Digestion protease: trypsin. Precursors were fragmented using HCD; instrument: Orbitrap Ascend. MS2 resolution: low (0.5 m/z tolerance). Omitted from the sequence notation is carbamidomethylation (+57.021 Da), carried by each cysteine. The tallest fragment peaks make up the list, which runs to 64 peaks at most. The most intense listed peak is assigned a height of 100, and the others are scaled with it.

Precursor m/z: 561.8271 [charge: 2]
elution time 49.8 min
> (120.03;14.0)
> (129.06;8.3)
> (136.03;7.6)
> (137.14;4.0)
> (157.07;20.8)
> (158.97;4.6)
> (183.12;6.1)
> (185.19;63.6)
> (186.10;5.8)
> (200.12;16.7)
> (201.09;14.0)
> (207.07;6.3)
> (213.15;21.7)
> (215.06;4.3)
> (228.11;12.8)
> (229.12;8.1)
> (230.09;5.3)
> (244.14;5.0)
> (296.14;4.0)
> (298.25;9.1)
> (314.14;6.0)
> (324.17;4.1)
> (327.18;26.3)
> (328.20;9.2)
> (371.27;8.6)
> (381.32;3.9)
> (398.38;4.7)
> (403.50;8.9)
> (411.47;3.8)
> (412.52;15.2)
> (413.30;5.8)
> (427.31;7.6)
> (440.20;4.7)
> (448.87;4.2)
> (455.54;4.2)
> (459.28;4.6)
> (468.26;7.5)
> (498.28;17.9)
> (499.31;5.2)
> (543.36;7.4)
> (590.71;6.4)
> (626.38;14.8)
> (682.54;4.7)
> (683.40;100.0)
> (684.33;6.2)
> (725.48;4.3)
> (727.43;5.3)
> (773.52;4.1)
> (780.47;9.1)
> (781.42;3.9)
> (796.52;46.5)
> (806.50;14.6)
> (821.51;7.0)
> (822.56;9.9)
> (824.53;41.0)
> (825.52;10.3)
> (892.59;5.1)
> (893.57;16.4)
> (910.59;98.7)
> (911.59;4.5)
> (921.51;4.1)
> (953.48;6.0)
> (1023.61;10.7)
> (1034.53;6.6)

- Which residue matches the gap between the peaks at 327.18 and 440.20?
  The gap comes to 113.02. The residue that fits is leucine or isoleucine (L/I), residue mass 113.08.

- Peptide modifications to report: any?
  Yes. Modification entry: a heavy SILAC label on R10.

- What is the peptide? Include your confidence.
  VLNLGQALER[Label:13C(6)15N(4)]
Confidence in the match: secure
Other contenders: none

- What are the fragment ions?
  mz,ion
683.40,y6
910.59,y8
185.19,y1 or a2
796.52,y7
327.18,b3
213.15,b2
498.28,y4
893.57,y8-NH3
626.38,y5
1023.61,y9
427.31,y3
684.33,y6 M+1
314.14,y2
499.31,y4 M+1
892.59,y8-H2O
440.20,b4
911.59,y8 M+1
921.51,b9-NH3
296.14,y2-H2O